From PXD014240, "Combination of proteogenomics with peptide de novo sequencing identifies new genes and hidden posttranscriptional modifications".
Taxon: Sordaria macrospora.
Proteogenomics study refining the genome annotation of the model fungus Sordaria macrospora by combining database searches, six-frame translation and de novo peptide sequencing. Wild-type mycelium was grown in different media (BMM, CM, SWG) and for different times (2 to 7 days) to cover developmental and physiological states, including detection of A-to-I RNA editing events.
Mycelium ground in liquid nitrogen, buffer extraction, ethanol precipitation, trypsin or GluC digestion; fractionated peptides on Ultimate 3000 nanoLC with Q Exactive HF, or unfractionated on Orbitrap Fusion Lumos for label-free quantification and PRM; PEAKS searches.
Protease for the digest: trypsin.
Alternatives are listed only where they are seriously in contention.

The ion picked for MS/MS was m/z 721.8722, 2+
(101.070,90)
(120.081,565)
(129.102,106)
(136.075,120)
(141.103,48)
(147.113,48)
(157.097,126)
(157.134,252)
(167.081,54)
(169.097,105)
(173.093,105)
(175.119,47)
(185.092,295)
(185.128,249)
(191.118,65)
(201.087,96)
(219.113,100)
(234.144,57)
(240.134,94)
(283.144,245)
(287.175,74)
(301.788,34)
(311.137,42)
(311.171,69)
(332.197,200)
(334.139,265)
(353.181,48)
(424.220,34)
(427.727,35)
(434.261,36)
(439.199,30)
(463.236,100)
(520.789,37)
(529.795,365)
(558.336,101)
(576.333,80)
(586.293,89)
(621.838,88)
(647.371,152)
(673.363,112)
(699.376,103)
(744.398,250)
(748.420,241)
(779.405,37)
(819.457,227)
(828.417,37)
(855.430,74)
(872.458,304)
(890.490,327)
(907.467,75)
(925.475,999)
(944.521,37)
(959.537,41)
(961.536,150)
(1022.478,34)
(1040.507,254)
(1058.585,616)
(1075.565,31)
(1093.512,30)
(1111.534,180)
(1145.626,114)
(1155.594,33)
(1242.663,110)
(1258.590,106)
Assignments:
y1: 147.113
y5: 586.293
y6: 699.376
y7: 828.417
y8: 925.475
y8 2+: 463.236
y9: 1040.507
y10: 1111.534
y11: 1258.590
b2: 185.128
b3: 332.197
y1-H2O: 129.102
y8-H2O: 907.467
y9-H2O: 1022.478
y10-H2O: 1093.512
a2: 157.134
int(FAD): 334.139
imm F: 120.081
Peptide call: ALFADPEINSTHK 0.90
Calculated mass: 1441.7201 Da; Precursor error: +6.7 ppm; Matched intensity: 40%; Cleavages seen: 8 of 12; Organism: Sordaria macrospora; Stretches of unproven order: A1-L2, N9-H12
Likely co-fragmented peptide: AEPSPAAATAAASLSK [z=2] - b2 201.087, y2 234.144, y4 434.261, y6 576.333, y7 647.371, y8 748.420, y9 819.457, y10 890.490, y12 1058.585, y14 1242.663